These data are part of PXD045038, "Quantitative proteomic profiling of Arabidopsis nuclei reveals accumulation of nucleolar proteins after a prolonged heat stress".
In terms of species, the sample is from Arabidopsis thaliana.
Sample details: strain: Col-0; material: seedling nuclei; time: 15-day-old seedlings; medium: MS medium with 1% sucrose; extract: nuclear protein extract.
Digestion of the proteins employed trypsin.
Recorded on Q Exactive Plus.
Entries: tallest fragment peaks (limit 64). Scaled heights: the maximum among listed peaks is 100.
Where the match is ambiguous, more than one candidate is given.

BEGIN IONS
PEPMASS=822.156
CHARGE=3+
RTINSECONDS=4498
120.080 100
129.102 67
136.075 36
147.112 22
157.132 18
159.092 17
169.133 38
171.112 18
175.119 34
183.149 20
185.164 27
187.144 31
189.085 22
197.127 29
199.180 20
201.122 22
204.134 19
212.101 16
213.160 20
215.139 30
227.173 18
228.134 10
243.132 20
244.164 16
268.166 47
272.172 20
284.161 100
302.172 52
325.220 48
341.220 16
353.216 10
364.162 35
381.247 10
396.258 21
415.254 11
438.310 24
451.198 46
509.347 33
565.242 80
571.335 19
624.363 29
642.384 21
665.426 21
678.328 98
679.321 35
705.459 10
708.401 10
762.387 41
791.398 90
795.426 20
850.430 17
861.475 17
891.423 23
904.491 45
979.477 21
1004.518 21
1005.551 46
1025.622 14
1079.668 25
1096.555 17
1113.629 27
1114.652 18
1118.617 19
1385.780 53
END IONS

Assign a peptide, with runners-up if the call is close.
TSILGVAPVKIPVALTLLLNSC(cam)GK, probability 99%

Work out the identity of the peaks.
y1-H2O at 129.102, y1 at 147.112, int PV-CO at 169.133, int LG at 171.112, int LT-CO at 187.144, b2 at 189.085, int PV at 197.127, int IL-CO at 199.180, int SI at 201.122, y2 at 204.134, int LT at 215.139, int IL at 227.173, int LN at 228.134, int VAP at 268.166, b3-H2O at 284.161, b3 at 302.172, int LLN at 341.220, y3 at 364.162, int IPVA at 381.247, int APVK at 396.258, b4 at 415.254, int PVKI at 438.310, y4 at 451.198, y5 at 565.242, b6 at 571.335, b7-H2O at 624.363, b7 at 642.384, y6 at 678.328, y7 at 791.398, y8 at 904.491, y9 at 1005.551, y20 2+ at 1025.622, b11 at 1079.668, y10 at 1118.617, y13 at 1385.780

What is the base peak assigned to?
At m/z 284.161: b3-H2O, corresponding to the first 3 residues (TSI), charge 1+ after loss of water.